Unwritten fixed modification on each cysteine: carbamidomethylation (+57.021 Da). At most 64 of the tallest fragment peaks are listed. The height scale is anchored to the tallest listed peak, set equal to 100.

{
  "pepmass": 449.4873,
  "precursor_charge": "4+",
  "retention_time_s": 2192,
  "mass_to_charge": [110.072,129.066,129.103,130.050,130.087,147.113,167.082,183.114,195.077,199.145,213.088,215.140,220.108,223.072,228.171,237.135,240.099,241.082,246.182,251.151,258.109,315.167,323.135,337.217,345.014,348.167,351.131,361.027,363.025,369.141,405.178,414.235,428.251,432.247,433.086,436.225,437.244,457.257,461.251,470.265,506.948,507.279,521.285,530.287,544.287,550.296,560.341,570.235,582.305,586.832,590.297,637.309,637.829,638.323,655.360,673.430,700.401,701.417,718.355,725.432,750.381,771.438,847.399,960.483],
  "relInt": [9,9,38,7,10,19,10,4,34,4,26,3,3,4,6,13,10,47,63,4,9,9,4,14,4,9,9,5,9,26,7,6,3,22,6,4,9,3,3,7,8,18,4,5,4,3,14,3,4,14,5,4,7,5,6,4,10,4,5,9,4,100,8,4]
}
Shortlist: {"EEQVHLEQEIKGEVK": 0.98}
Mods: none
Calculated mass: 1793.9159 Da
From protein: Macrophage scavenger receptor types I and II (MSR1, P21757)
Protein positions: 231-245
Organism: Homo sapiens
Residues the ladder does not order: E1-Q3, E7-E9, G12-E13
Peak identities: [(246.182, "y(2)"), (241.082, "b(2)-H2O"), (129.103, "y(1)-H2O"), (369.141, "b(3)-H2O"), (432.247, "y(4)"), (147.113, "y(1)"), (586.832, "y(10) 2+"), (337.217, "y(6) 2+"), (560.341, "y(5)"), (130.087, "y(1)-NH3"), (110.072, "H immonium"), (315.167, "int KGE"), (437.244, "y(11) 3+"), (847.399, "b(7)-H2O"), (470.265, "y(12) 3+"), (228.171, "y(2)-H2O"), (655.360, "y(11) 2+"), (414.235, "y(4)-H2O"), (530.287, "y(9) 2+"), (718.355, "b(6)-H2O"), (673.430, "y(6)"), (521.285, "y(9)-H2O 2+"), (428.251, "int EIKG"), (457.257, "y(8)-NH3 2+")]

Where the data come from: This sample is of Homo sapiens origin. The protein sample was treated with trypsin for digestion. Dissociation method: HCD.